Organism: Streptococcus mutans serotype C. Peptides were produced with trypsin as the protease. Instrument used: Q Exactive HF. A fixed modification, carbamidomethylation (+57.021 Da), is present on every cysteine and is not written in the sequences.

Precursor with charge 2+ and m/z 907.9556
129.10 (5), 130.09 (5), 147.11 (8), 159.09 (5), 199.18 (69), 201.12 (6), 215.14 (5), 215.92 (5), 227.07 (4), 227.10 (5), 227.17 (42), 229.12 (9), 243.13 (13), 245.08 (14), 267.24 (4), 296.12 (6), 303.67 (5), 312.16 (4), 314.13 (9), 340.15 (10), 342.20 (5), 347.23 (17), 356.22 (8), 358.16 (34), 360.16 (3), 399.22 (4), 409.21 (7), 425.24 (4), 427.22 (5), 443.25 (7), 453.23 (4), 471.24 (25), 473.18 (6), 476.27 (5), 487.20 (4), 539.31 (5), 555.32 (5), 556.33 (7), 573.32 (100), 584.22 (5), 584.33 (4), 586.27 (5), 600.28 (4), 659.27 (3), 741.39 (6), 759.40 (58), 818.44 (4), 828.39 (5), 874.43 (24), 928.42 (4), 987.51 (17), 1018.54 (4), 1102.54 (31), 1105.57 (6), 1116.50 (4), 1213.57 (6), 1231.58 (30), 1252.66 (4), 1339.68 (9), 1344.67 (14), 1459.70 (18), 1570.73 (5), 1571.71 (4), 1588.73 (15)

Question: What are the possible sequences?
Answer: LLEDLEDLDWPESIK
Confidence: secure

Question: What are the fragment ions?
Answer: y5+ 573.32 | a2+ 199.18 | y6+ 759.40 | b2+ 227.17 | int(LED) 358.16 | y9+ 1102.54 | y10+ 1231.58 | b4+ 471.24 | y7+ 874.43 | y12+ 1459.70 | y3+ 347.23 | y8+ 987.51 | y13+ 1588.73 | int(ED) 245.08 | y11+ 1344.67 | int(LE) 243.13 | int(LED-H2O) 340.15 | int(PES) 314.13 | int(DL) 229.12 | y1+ 147.11 | b3+ 356.22 | a4+ 443.25 | a5+ 556.33 | int(DLED) 473.18 | y10-H2O+ 1213.57 | int(SI) 201.12 | y6-H2O+ 741.39 | int(PES-H2O) 296.12 | y13-H2O+ 1570.73 | y1-H2O+ 129.10 | int(LE-CO) 215.14 | y1-NH3+ 130.09 | int(PESI) 427.22 | imm(W) 159.09 | int(PE) 227.10 | b7+ 828.39 | y4+ 476.27 | b4-H2O+ 453.23 | int(EDLE) 487.20 | b5+ 584.33 | int(ED-H2O) 227.07 | y13-NH3+ 1571.71

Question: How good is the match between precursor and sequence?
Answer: By calculation the m/z is 907.9566, which means an error of -1.1 ppm.

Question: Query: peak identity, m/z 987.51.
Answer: m/z 987.51 is assigned as y8+, that is, the last 8 residues (LDWPESIK), charge 1+.

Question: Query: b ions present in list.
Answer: b2, b3, b4, b5 and b7.

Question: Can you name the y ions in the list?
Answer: y1, y3, y4, y5, y6, y7, y8, y9, y10, y11, y12 and y13.